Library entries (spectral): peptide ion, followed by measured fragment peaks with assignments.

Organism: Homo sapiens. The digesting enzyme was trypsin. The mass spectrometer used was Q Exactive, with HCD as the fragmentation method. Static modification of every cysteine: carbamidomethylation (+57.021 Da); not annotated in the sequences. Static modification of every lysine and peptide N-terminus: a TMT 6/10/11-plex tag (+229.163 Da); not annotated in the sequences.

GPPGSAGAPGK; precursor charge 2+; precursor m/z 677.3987
110.0712 3
155.0814 3 PG internal
155.1258 3
173.1494 6
175.1189 5
178.1889 28
186.1529 6
188.1594 2
230.1702 57 cleaved tag
230.1761 3
248.1808 8
252.1342 4 PPG internal
259.1967 10 a1+
287.1917 41 b1+
376.2313 4
376.2756 10 y1+
384.2446 13 b2+
410.2026 2 PPGSA internal
433.2961 3 y2+
441.2102 3 PGSAGA internal
485.7794 7 y9++
510.2669 7
525.3007 3 y10-H2O++
530.3505 100 y3+
534.3066 44 y10++
538.2624 10
538.3193 4 b4+
577.2753 2
597.3575 7 a5+
600.3438 2
601.3876 15 y4+
613.8203 10
625.3517 10 b5+
627.8185 6
658.4096 20 y5+
663.3576 2
668.3938 14 p-H2O++
670.3302 2
696.3887 9 b6+
729.4470 14 y6+
753.4102 17 b7+
796.4528 19 a8+
816.4286 2
816.4794 5 y7+
824.4476 34 b8+
852.8707 2
873.5010 8 y8+
909.4768 2
910.4807 3
912.4878 4
913.4881 8
970.5533 23 y9+
978.5198 3 b10+
996.5330 4
1049.5989 2 y10-H2O+
1067.6057 23 y10+
1124.6271 14
1163.6553 2
1168.6389 2
1181.6530 4
1195.6688 14
1196.6603 17
1198.6731 29
1199.6699 49
P(correct): 99%

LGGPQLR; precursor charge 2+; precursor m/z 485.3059
101.0711 3 immonium Q
110.0714 7
112.0870 6 immonium R-NH3
115.0867 8
116.0706 5
120.0808 4
136.0757 3
156.1133 7
158.0925 16 y1-NH3+
173.1496 5
175.1191 62 y1+
176.1598 4
178.1850 7
178.1917 9
185.0922 4
186.1530 4
188.1597 5
226.1189 14 PQ internal
229.1297 5
230.1704 62 cleaved tag
248.1810 10
271.1768 10 y2-NH3+
277.6790 5
283.1404 5 GPQ internal
286.1923 10
288.2034 5 y2+
315.2597 14 a1+
339.2027 5 PQL internal
340.1618 6 GGPQ internal
343.2547 15 b1+
376.2764 3
400.2762 16 b2+
408.2246 4
416.2616 2 y3+
425.2509 4
429.3031 3 a3+
436.2195 3
453.2462 4
457.2979 100 b3+
466.2985 2
476.3007 3 p-H2O++
479.2617 5
496.2883 11 y4-NH3+
513.3146 4 y4+
537.2886 6
553.3098 6 y5-NH3+
554.3506 6 b4+
570.3367 6 y5+
571.3774 15
610.3311 7 y6-NH3+
627.3579 37 y6+
654.4146 25 a5+
656.3612 2
682.4096 56 b5+
740.4422 21
750.4720 5
767.4985 10 a6+
778.4692 2 b6-NH3+
794.4532 11
795.4945 5 b6+
797.4633 10
811.4792 70
813.5012 4
814.4892 57
P(correct): 99%